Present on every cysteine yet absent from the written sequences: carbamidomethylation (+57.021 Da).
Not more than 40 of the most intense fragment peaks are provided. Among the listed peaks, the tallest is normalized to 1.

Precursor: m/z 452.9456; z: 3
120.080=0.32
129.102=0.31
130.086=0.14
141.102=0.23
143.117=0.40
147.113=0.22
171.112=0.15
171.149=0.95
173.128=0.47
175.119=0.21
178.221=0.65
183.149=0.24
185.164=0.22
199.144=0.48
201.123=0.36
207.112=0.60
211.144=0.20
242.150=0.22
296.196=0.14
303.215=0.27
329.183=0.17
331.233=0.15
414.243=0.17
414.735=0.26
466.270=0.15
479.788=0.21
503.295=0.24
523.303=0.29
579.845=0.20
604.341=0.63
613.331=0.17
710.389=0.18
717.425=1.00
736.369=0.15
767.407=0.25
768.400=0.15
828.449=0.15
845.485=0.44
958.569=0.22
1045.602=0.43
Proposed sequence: VVISLQLTAEKR
Confidence in the match: near certain, 99%
Calculated mass: 1355.8136 Da
Intensity explained: 58%
Protein match: Peroxiredoxin-6 (PRDX6, P30041)
Location: 163-174
Precursor neutral mass: 1355.815 Da
Fragment annotation: a2 at 171.149, IS-CO internal at 173.128, y1 at 175.119, b2 at 199.144, IS internal at 201.123, LQ internal at 242.150, y2 at 303.215, SLQ internal at 329.183, y3-H2O at 414.243, y7-NH3²⁺ at 414.735, y8²⁺ at 479.788, y4 at 503.295, y9²⁺ at 523.303, y10²⁺ at 579.845, y5 at 604.341, y6 at 717.425, y7 at 845.485, y8 at 958.569, y9 at 1045.602

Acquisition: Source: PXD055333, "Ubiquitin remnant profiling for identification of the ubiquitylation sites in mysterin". Species: Homo sapiens. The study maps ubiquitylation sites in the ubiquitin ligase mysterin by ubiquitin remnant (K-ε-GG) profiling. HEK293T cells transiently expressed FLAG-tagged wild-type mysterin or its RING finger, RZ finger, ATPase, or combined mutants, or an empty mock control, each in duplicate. Experimental condition: strain: HEK293T; material: cells; genotype: mysterin RZ finger mutant (H4509A) overexpression; extract: K-ε-GG ubiquitin remnant peptide enrichment. Protein cleavage by trypsin. The fragmentation method was HCD, and the measurements were made on Orbitrap Fusion Lumos.